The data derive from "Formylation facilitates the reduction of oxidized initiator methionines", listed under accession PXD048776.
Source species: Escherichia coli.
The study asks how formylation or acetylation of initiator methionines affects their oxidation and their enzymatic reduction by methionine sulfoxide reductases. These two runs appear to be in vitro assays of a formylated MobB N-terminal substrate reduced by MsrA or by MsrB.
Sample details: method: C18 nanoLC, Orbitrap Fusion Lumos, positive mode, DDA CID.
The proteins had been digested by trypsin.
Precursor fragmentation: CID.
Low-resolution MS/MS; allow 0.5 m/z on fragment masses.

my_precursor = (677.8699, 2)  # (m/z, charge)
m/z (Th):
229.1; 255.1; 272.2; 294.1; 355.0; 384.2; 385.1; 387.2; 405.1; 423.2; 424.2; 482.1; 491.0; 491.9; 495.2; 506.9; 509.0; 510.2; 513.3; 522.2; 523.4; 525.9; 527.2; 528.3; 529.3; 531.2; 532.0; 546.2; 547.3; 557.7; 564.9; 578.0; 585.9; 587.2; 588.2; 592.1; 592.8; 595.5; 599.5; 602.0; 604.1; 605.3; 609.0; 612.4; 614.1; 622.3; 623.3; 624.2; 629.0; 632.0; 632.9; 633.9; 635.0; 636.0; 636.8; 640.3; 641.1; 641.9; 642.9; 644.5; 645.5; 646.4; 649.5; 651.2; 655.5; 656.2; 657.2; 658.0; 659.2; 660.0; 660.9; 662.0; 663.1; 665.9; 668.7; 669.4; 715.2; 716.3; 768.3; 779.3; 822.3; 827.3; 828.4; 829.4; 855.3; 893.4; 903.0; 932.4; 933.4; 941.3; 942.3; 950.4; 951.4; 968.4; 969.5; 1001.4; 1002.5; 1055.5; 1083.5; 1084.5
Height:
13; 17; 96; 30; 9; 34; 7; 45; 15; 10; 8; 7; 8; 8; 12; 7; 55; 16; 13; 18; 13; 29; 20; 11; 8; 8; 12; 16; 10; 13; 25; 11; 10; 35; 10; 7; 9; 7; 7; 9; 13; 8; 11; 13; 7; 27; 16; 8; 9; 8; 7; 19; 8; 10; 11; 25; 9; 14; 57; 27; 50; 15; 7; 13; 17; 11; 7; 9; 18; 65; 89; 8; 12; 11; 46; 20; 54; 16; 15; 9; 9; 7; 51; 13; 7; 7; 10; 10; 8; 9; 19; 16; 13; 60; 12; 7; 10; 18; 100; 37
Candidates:
* EAVNLIQSLDPR	99%
Intensity explained: 38% | Bonds covered: 8 of 11 | Protein's organism: Escherichia coli
Peak annotations: y3+ = 387.2; y5+ = 587.2; y6+ = 715.2; y7+ = 828.4; y9+ = 1055.5; y10++ = 578.0; b5+ = 527.2; b6+ = 640.3; b7+ = 768.3; b8+ = 855.3; b9+ = 968.4; b10+ = 1083.5; y2-NH3+ = 255.1; b6-H2O+ = 622.3; a8+ = 827.3; y2+ or a3+ = 272.2; parent-H2O++ = 668.7; y5+ isotope = 588.2; b6+ isotope = 641.1; y6+ isotope = 716.3; y7+ isotope = 829.4; b9+ isotope = 969.5; b10+ isotope = 1084.5